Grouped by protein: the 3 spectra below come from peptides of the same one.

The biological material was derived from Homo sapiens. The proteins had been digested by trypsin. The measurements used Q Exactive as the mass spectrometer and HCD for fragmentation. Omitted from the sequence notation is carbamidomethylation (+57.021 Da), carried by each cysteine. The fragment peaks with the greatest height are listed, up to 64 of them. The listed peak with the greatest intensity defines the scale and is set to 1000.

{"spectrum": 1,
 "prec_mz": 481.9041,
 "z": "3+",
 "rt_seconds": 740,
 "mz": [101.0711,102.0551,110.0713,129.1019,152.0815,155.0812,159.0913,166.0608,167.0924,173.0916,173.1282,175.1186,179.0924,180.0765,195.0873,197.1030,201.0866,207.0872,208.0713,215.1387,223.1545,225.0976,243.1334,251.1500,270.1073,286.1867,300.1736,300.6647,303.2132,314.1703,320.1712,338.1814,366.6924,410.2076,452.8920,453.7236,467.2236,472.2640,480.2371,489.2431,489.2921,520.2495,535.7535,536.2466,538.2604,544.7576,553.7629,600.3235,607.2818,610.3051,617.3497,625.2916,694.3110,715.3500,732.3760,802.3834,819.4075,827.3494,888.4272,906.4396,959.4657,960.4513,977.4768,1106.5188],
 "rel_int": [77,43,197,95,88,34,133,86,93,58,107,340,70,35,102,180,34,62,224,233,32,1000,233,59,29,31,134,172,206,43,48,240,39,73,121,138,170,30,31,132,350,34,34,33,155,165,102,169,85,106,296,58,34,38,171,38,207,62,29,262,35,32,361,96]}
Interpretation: SHLEASSDQWKR
Confidence in the match: almost certain, 99%
Next best: nothing close
What each peak is:
Imm-Q	101.0711
Imm-E	102.0551
Imm-H	110.0713
Imm-W	159.0913
int. EA-CO	173.0916
y1	175.1186
a2	197.1030
int. EA	201.0866
b2-H2O	207.0872
int. LE-CO	215.1387
int. HL-CO	223.1545
b2	225.0976
int. LE	243.1334
int. HL	251.1500
y2-NH3	286.1867
y4-NH3 2+	300.6647
y2	303.2132
int. LEA	314.1703
b3-H2O	320.1712
b3	338.1814
y5 2+	366.6924
y6 2+	410.2076
y11 3+	452.8920
y7 2+	453.7236
b4	467.2236
y3-NH3	472.2640
y8-H2O 2+	480.2371
y8 2+	489.2431
y3	489.2921
b5-H2O	520.2495
b5	538.2604
y9-H2O 2+	544.7576
y9 2+	553.7629
y4-NH3	600.3235
b6-H2O	607.2818
y10 2+	610.3051
y4	617.3497
b6	625.2916
b7-H2O	694.3110
y5-NH3	715.3500
y5	732.3760
y6-NH3	802.3834
y6	819.4075
b8	827.3494
y7-H2O	888.4272
y7	906.4396
y8-H2O	959.4657
y8-NH3	960.4513
y8	977.4768
y9	1106.5188

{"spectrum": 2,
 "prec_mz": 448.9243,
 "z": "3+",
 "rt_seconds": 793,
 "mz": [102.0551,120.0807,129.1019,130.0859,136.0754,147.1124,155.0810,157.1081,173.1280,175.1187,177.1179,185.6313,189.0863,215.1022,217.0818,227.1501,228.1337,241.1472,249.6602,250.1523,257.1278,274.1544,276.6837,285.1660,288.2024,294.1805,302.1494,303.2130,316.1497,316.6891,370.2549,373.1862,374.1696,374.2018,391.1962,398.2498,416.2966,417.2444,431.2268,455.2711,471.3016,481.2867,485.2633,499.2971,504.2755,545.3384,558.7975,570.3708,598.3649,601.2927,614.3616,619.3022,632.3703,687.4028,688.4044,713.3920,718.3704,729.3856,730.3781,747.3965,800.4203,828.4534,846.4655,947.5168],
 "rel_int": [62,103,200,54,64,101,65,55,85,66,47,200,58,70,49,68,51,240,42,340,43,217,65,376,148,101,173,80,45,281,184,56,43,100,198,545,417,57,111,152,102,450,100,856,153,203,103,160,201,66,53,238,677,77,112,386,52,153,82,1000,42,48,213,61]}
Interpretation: RQITVDSEIRK
Confidence in the match: almost certain, 99%
Next best: nothing close
What each peak is:
Imm-E	102.0551
y1-H2O	129.1019
y1-NH3	130.0859
y1	147.1124
int. SE-CO	189.0863
int. VD	215.1022
int. SE	217.0818
b4-H2O 2+	241.1472
b4 2+	250.1523
b2	285.1660
y2	303.2130
int. TVD	316.1497
y5 2+	316.6891
a3	370.2549
y6 2+	374.2018
b3	398.2498
y3	416.2966
a4	471.3016
b4-H2O	481.2867
b4	499.2971
y4	545.3384
a5	570.3708
b5	598.3649
y5-H2O	614.3616
y5	632.3703
b6	713.3920
y6-H2O	729.3856
y6	747.3965
b7	800.4203
y7-H2O	828.4534
y7	846.4655
y8	947.5168

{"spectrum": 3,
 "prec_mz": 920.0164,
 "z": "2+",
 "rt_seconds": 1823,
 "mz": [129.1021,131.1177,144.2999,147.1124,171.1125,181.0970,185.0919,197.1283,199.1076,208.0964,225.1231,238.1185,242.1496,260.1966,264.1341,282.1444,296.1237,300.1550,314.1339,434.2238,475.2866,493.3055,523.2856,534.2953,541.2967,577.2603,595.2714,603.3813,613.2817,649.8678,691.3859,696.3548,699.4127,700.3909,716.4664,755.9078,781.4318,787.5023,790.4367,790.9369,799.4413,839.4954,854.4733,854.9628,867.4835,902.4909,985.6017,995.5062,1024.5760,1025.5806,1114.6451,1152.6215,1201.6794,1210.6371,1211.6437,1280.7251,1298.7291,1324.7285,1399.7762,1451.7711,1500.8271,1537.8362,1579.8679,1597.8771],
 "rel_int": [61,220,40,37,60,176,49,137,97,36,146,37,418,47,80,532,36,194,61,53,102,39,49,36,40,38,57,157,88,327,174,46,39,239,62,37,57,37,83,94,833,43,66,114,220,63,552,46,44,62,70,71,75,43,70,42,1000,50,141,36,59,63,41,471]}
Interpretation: IQPTTPSEPTAIKSQLK
Confidence in the match: almost certain, 99%
Next best: nothing close
What each peak is:
y1-H2O	129.1021
y1	147.1124
int. PT-CO	171.1125
int. PT-H2O	181.0970
int. PS	185.0919
int. PT	199.1076
b2-NH3	225.1231
b2	242.1496
y2	260.1966
int. PTT-H2O	282.1444
int. PSE-H2O	296.1237
int. PTT	300.1550
int. PSE	314.1339
y4	475.2866
y9 2+	493.3055
b5-H2O	523.2856
b5	541.2967
y5	603.3813
int. PTTPSE	613.2817
y12 2+	649.8678
y13-H2O 2+	691.3859
y13 2+	700.3909
y6	716.4664
y7	787.5023
y15-H2O 2+	790.4367
y15-H2O 2+ M+1	790.9369
y15 2+	799.4413
y16-H2O 2+	854.4733
y16-NH3 2+	854.9628
y9	985.6017
y10	1114.6451
y11	1201.6794
y12-H2O	1280.7251
y12	1298.7291
y13	1399.7762
b14	1451.7711
y14	1500.8271
y15-H2O	1579.8679
y15	1597.8771

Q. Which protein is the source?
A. Dystrophin (DMD, P11532).